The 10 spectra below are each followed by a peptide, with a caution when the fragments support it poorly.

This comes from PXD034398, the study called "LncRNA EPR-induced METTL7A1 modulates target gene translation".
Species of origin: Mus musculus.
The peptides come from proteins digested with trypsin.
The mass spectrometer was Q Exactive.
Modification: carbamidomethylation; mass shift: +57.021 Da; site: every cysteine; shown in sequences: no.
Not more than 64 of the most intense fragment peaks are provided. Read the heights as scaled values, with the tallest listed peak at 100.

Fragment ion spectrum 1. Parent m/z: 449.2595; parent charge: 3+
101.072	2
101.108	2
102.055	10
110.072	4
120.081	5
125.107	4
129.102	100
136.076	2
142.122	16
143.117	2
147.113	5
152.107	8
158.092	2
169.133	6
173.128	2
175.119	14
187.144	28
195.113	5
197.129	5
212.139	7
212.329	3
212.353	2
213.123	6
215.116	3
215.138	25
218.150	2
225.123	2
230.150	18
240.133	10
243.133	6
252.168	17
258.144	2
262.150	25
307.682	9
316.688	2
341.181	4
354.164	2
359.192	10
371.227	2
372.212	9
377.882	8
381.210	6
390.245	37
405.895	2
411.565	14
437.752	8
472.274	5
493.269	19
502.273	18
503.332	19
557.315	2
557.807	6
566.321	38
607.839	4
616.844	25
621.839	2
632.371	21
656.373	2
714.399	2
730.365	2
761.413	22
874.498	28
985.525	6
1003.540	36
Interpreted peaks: imm. K (101.11); imm. E (102.06); y1-NH3 (158.09); y1 (175.12); a2 (187.14); b2-H2O (197.13); internal TK-H2O (212.14); b2 (215.14); internal EL-H2O (225.12); internal TK (230.15); internal KE-H2O (240.13); internal EL (243.13); y4²⁺ (252.17); internal KE (258.14); y2 (262.15); y5-H2O²⁺ (307.68); y5²⁺ (316.69); internal TKE-H2O (341.18); internal TKE (359.19); internal KEL (371.23); y9³⁺ (377.88); y6²⁺ (381.21); y3 (390.25); y10³⁺ (411.57); y7²⁺ (437.75); b4 (472.27); y8-H2O²⁺ (493.27); y8²⁺ (502.27); y4 (503.33); y9-H2O²⁺ (557.32); y9-NH3²⁺ (557.81); y9²⁺ (566.32); y10-H2O²⁺ (607.84); y10²⁺ (616.84); y5 (632.37); b6 (714.40); y6 (761.41); y7 (874.50); y8-H2O (985.53); y8 (1003.54)
Sequence: LTKELEEIKSR, 99%
Formula: C58H104N16O20 | Theoretical neutral mass: 1344.7613 Da | Precursor mass error: -3.4 ppm | Cleavages seen: 10 of 10 | Protein's organism: Mus musculus | Stretches of unproven order: none

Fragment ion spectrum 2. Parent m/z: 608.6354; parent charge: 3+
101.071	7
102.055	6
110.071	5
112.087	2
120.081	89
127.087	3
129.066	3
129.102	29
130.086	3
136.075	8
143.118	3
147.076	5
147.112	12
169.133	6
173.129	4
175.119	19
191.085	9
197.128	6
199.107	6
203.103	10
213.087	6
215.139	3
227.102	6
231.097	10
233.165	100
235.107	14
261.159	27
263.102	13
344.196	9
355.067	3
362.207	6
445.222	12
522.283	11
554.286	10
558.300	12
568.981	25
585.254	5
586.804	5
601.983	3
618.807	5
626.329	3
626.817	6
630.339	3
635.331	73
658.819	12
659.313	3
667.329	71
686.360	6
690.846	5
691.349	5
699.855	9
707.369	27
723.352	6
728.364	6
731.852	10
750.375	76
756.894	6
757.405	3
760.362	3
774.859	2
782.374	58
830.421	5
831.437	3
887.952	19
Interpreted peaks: internal GA-CO (101.07); imm. E (102.06); imm. R-NH3 (112.09); imm. F (120.08); internal GA (129.07); y1 (175.12); internal IT-H2O (197.13); internal EP-CO (199.11); internal TE-CO (203.10); internal TE-H2O (213.09); internal IT (215.14); internal EP (227.10); internal TE (231.10); a2 (233.17); b2 (261.16); b3-H2O (344.20); b3 (362.21); y10-CH4SO²⁺ (522.28); y10²⁺ (554.29); internal PEGATE (585.25); y11-CH4SO²⁺ (586.80); y11²⁺ (618.81); y12-CH4SO²⁺ (635.33); y12-NH3²⁺ (658.82); y12²⁺ (667.33); y13-CH4SO²⁺ (699.86); y13²⁺ (731.85); y14-CH4SO²⁺ (750.38); y14²⁺ (782.37)
Sequence: FITEPEGATEM[Oxidation]GTLRR, 90%
Formula: C77H126N22O27S | Theoretical neutral mass: 1822.8883 Da | Precursor mass error: -2.2 ppm | Cleavages seen: 6 of 15 | Protein's organism: Mus musculus | Stretches of unproven order: F1-I2, G7-R15

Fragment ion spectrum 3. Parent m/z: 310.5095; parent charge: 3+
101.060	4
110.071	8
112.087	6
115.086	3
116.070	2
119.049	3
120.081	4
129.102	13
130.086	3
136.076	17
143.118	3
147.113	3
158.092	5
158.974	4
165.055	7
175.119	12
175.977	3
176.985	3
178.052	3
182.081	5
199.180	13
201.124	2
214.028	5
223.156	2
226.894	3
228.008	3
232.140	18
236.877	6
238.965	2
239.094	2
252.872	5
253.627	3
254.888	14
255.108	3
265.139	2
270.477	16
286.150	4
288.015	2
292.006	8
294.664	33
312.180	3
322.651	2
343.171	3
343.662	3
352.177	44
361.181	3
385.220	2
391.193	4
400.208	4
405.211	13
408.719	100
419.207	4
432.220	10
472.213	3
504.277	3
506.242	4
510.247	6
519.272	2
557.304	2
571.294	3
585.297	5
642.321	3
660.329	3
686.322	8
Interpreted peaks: imm. R-NH3 (112.09); y1-NH3 (158.09); y1 (175.12); a2 (199.18); y2 (232.14); y5-NH3²⁺ (286.15); y5²⁺ (294.66); y3-H2O (343.17); y6-NH3²⁺ (343.66); y6²⁺ (352.18); y3 (361.18); internal LDR (385.22); y7-NH3²⁺ (400.21); y7²⁺ (408.72); y4 (432.22); internal DRAE (472.21); y5-NH3 (571.29); y6-NH3 (686.32)
Sequence: LLDRAEGR, 99%
Formula: C38H68N14O13 | Theoretical neutral mass: 928.5090 Da | Precursor mass error: -2.5 ppm | Cleavages seen: 7 of 7 | Protein's organism: Mus musculus | Stretches of unproven order: none

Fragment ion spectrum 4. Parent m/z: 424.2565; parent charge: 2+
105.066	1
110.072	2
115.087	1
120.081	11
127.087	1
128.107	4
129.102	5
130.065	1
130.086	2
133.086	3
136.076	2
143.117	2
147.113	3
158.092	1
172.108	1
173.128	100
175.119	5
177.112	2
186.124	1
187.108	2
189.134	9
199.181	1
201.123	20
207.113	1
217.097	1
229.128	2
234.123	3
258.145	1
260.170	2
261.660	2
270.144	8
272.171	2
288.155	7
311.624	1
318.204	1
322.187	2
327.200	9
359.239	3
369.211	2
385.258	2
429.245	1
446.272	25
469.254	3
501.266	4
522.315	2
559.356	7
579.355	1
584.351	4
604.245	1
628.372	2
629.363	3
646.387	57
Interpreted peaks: y1-NH3 (158.09); a2 (173.13); y1 (175.12); b2 (201.12); y2-NH3 (229.13); b3-H2O (270.14); b3 (288.16); y3 (359.24); y4-NH3 (429.25); y4 (446.27); y5 (559.36); y6-H2O (628.37); y6-NH3 (629.36); y6 (646.39)
Sequence: SLSLSLAR with an M+1 precursor, 80%

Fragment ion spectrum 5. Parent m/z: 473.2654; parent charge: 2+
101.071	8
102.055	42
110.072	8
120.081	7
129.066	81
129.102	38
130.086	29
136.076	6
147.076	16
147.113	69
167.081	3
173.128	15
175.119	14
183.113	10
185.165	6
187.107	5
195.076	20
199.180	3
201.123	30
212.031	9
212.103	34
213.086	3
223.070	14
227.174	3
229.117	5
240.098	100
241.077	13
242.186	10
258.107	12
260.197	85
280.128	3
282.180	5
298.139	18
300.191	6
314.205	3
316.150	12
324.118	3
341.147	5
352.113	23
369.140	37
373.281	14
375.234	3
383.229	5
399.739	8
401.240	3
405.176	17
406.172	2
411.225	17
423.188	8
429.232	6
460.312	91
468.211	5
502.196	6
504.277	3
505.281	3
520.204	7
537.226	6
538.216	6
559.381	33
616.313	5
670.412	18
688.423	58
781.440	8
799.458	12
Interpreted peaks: imm. Q (101.07); a1 (102.06); y1-H2O (129.10); y1-NH3 (130.09); y1 (147.11); internal SI-CO (173.13); internal SI-H2O (183.11); internal VS (187.11); internal IL-CO (199.18); internal SI (201.12); internal IL (227.17); internal EV (229.12); b2-H2O (240.10); y2-H2O (242.19); b2 (258.11); y2 (260.20); internal VSI-H2O (282.18); internal EVS-H2O (298.14); internal VSI (300.19); internal SIL (314.21); internal EVS (316.15); b3-H2O (369.14); y3 (373.28); y7-H2O²⁺ (399.74); internal EVSI (429.23); y4 (460.31); b4-H2O (468.21); y5 (559.38); y6-H2O (670.41); y6 (688.42); y7-NH3 (799.46)
Sequence: EQEVSILK, 95%
Formula: C41H72N10O15 | Theoretical neutral mass: 944.5179 Da | Precursor mass error: -1.7 ppm | Cleavages seen: 6 of 7 | Protein's organism: Mus musculus | Stretches of unproven order: E1-Q2

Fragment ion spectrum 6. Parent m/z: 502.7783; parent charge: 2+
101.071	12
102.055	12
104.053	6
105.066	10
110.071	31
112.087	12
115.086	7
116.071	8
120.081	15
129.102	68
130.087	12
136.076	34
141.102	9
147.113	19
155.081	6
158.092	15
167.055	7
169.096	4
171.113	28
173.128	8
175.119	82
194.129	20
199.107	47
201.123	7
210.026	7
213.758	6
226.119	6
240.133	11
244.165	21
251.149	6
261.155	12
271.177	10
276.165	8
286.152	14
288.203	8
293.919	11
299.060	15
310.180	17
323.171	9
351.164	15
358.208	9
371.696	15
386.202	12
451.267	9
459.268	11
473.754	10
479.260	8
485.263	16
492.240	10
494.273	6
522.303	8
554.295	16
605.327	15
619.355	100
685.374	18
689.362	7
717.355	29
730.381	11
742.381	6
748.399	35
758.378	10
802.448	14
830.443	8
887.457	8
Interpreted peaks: nothing assigned
Sequence: unassigned

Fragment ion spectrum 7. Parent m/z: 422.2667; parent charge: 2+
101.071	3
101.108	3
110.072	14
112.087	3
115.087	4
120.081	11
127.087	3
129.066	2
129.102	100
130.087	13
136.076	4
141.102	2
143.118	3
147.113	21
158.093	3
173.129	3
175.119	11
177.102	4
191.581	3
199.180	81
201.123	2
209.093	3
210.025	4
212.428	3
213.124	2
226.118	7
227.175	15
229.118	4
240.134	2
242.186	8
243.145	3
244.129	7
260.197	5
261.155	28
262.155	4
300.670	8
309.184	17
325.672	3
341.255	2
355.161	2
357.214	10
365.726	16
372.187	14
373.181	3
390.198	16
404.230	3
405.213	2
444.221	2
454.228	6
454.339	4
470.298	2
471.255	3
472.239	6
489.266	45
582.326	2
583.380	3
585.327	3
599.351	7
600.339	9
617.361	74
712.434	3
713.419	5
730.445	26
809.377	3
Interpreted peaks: imm. K (101.11); y1-H2O (129.10); y1-NH3 (130.09); y1 (147.11); a2 (199.18); internal VE-CO (201.12); b2 (227.18); internal VE (229.12); internal LK (242.19); y2-H2O (243.15); y2-NH3 (244.13); y2 (261.16); y5-NH3²⁺ (300.67); y5²⁺ (309.18); internal LKV (341.26); y6-NH3²⁺ (357.21); y6²⁺ (365.73); y3-H2O (372.19); y3 (390.20); b4 (454.34); internal LKVE (470.30); y4-H2O (471.26); y4-NH3 (472.24); y4 (489.27); b5 (583.38); y5-H2O (599.35); y5-NH3 (600.34); y5 (617.36); y6-H2O (712.43); y6-NH3 (713.42); y6 (730.45)
Sequence: LLKVENK, 95%
Formula: C38H70N10O11 | Theoretical neutral mass: 842.5226 Da | Precursor mass error: -4.4 ppm | Cleavages seen: 6 of 6 | Protein's organism: Mus musculus | Stretches of unproven order: none

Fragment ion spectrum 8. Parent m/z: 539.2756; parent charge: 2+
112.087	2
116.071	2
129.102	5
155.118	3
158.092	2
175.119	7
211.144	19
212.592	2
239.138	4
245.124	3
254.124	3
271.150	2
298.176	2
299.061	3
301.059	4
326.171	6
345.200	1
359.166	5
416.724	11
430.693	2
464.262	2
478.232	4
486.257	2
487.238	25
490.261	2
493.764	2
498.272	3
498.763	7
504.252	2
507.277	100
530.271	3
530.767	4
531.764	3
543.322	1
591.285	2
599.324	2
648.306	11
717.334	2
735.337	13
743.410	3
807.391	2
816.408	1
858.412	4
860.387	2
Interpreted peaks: imm. R-NH3 (112.09); y1-NH3 (158.09); y1 (175.12); y2-NH3 (245.12); b2-NH3 (254.12); b2 (271.15); b6²⁺ (359.17); precursor-CH4SO²⁺ (507.28); precursor-H2O²⁺ (530.27); precursor-NH3²⁺ (530.77); y5-CH4SO (543.32); b6 (717.33); y7 (807.39); b7 (816.41)
Sequence: NRAEM[Oxidation]VVSR, 90%
Formula: C42H76N16O15S | Theoretical neutral mass: 1076.5397 Da | Precursor mass error: -2.8 ppm | Cleavages seen: 4 of 8 | Stretches of unproven order: N1-R2, A3-V6

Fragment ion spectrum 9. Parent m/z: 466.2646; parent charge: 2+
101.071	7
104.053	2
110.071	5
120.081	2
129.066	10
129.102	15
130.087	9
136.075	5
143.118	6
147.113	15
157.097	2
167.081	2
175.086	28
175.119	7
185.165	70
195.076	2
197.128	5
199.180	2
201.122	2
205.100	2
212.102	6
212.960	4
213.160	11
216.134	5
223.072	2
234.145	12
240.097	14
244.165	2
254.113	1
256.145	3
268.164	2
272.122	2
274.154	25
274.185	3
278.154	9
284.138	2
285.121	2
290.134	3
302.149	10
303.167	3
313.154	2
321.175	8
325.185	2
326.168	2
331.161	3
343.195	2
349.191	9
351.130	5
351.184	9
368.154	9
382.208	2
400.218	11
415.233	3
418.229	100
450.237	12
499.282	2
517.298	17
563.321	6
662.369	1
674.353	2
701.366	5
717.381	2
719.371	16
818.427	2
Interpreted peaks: nothing assigned
Sequence: no peptide assigned

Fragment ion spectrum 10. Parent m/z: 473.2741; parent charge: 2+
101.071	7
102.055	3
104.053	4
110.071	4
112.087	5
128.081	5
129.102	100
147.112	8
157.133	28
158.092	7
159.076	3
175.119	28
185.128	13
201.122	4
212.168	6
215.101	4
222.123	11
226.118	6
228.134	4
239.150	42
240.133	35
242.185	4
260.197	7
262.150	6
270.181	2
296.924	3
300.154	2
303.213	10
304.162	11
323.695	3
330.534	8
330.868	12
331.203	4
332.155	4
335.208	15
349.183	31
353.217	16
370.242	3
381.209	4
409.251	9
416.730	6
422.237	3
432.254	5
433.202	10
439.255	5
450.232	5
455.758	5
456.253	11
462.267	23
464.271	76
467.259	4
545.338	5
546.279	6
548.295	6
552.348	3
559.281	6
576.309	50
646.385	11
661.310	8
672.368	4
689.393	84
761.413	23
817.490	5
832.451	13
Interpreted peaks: a1 (101.07); imm. R-NH3 (112.09); y1-NH3 (158.09); y1 (175.12); internal LS (201.12); internal LN (228.13); b2-H2O (239.15); b2-NH3 (240.13); internal KL (242.19); y2 (262.15); y3-NH3 (332.16); y3 (349.18); b3-NH3 (353.22); b3 (370.24); y7²⁺ (409.25); y4 (462.27); precursor-H2O²⁺ (464.27); b4-NH3 (467.26); y5-NH3 (559.28); y5 (576.31); y6-NH3 (672.37); y6 (689.39); y7 (817.49)
Sequence: QKLNLSSR, 98%
Formula: C39H72N14O13 | Theoretical neutral mass: 944.5403 Da | Precursor mass error: -7.1 ppm | Cleavages seen: 7 of 7 | Protein's organism: Mus musculus | Stretches of unproven order: none